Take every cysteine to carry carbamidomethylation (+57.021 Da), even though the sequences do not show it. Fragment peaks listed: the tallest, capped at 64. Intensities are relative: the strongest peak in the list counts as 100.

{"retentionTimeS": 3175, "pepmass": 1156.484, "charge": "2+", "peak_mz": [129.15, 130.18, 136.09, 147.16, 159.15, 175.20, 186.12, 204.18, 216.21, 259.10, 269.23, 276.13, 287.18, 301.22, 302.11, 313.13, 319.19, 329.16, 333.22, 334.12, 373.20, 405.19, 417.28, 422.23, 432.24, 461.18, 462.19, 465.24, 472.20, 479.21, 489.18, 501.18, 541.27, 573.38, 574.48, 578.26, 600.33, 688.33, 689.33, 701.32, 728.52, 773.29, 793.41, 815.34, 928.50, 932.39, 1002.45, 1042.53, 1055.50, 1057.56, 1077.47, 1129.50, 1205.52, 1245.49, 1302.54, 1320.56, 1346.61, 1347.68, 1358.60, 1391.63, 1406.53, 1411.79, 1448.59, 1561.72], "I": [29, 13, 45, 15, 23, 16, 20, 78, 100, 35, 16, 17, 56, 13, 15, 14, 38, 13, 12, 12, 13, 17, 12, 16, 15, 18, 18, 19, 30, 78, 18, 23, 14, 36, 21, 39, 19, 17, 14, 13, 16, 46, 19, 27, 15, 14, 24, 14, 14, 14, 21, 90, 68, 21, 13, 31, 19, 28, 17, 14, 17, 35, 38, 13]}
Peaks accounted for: none
Top candidate: not identified
Precursor neutral mass: 2310.953 Da

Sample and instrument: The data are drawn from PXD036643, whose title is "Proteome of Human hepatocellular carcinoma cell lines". Taxon: Homo sapiens. The sample: run type: fraction series; strain: HCCLM3; material: cultured cells; health: hepatocellular carcinoma; medium: DMEM with 10% fetal bovine serum; extract: whole-cell lysate tryptic peptides, high-pH reversed-phase fractionated; fraction: 3. Cleaved with trypsin. Recorded with HCD fragmentation (instrument: Q Exactive HF). MS2 resolution: low (0.5 m/z tolerance).